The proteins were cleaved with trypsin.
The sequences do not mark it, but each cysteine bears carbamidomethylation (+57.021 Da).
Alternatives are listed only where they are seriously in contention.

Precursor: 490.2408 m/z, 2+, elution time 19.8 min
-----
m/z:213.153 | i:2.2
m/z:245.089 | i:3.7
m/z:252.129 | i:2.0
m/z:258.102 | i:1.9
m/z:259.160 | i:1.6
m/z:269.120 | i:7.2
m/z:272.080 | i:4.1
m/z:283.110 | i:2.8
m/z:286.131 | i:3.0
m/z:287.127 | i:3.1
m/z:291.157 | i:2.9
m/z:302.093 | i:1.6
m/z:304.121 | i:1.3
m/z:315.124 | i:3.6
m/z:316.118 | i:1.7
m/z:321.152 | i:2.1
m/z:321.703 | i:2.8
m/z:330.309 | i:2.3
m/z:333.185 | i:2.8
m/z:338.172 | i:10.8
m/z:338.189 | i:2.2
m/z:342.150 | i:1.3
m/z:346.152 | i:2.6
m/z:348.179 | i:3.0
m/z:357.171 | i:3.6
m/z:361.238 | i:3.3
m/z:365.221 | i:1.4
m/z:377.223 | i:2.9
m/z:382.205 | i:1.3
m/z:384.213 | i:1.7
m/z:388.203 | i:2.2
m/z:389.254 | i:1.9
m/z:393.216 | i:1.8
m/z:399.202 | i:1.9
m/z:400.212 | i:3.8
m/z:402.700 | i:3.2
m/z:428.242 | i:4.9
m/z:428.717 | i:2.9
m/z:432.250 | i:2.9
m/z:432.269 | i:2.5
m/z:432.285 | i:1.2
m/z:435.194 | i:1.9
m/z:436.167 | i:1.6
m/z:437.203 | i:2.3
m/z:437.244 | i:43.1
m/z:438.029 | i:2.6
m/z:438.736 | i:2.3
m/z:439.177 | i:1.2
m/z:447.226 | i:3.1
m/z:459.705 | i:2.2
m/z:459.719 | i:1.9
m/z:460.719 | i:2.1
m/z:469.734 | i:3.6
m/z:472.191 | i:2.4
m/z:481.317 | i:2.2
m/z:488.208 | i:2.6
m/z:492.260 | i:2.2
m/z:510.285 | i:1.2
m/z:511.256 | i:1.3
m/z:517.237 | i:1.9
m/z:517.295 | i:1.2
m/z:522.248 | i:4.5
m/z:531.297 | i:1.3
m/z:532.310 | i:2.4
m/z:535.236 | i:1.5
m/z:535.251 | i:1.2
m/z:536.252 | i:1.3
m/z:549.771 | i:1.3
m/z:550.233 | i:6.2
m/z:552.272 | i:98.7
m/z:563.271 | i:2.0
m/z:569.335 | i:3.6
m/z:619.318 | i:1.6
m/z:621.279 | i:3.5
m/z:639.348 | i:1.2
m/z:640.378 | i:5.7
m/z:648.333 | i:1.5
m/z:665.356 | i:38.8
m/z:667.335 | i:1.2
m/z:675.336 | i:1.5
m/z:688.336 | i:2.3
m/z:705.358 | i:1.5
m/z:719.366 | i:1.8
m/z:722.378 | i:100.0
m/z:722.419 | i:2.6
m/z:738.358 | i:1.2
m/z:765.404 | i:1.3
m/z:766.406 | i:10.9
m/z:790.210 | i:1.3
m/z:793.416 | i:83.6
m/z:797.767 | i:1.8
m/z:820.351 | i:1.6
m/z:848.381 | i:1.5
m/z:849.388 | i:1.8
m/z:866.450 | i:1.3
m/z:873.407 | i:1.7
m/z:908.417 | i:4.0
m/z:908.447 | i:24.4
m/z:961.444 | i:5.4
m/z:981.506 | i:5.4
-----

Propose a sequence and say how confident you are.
{"ADAGLDVYR": "almost certain, 99%"}

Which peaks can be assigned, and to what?
722.378 -> y(6) | 552.272 -> y(4) | 793.416 -> y(7) | 437.244 -> y(3) | 665.356 -> y(5) | 908.447 -> y(8) | 315.124 -> b(4) | 333.185 -> y(5)(2+) | 338.189 -> y(2) | 388.203 -> y(7)-H2O(2+) | 321.152 -> y(2)-NH3 | 258.102 -> b(3) | 648.333 -> y(5)-NH3 | 705.358 -> y(6)-NH3 | 535.251 -> y(4)-NH3

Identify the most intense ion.
The ion observed at m/z 722.378 is y(6). It represents the last 6 residues (GLDVYR), charge 1+.

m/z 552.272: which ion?
m/z 552.272 is identified as y(4), representing the last 4 residues (DVYR), charge 1+.

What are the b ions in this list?
b3 and b4.

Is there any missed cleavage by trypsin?
No, none.